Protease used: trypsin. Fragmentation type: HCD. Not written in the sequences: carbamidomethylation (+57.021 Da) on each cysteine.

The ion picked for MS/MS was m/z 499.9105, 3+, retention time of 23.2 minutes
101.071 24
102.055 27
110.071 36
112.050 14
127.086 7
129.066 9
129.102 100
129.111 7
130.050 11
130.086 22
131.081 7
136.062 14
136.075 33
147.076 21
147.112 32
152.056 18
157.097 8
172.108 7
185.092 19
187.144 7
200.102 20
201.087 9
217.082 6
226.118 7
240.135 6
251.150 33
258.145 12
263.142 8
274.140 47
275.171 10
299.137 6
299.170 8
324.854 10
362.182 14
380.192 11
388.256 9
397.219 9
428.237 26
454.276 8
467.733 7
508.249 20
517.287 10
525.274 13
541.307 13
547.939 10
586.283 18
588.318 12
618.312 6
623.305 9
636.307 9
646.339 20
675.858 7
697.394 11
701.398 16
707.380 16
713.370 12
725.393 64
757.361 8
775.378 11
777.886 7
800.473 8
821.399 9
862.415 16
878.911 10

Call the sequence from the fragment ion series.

Precursor m/z 499.9105, charge 3+, neutral mass 1496.710 Da.

y fragments, read from the C-terminus, starting with one water and one proton (19.018):
y1 147.112: +128.094 = K
y2 275.171: +128.059 = Q
y3 388.256: +113.085 = L/I
y5 646.339: +258.083 = a mass that would fit E + E
y6 775.378: +129.039 = E
y7 862.415: +87.037 = S
Gap between the last y ion and the whole peptide (MH+): 635.30 = a stretch of undetermined residues

b fragments, read from the N-terminus, starting with one proton (1.007):
b2 251.150: +250.143 = possibly H + L/I (order not shown)
b3 380.192: +129.042 = E
b4 508.249: +128.057 = Q
b5 636.307: +128.058 = Q

Sequence with mass gaps: <gap 250.143>EQQSE<gap 258.083>LQK. L stands for leucine or isoleucine, which have the same mass.

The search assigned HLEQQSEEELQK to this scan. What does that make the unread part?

HL accounts for the 250.143 gap (calc. 250.143).
EE accounts for the 258.083 gap (calc. 258.085).
The whole peptide comes to 1496.711 Da, against 1496.710 measured.

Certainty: 0.99
Ions assigned:
147.112	y1
275.171	y2
388.256	y3
646.339	y5
775.378	y6
862.415	y7
251.150	b2
380.192	b3
508.249	b4
636.307	b5
129.102	y1-H2O
130.086	y1-NH3
258.145	y2-NH3
101.071	imm. Q
102.055	imm. E
110.071	imm. H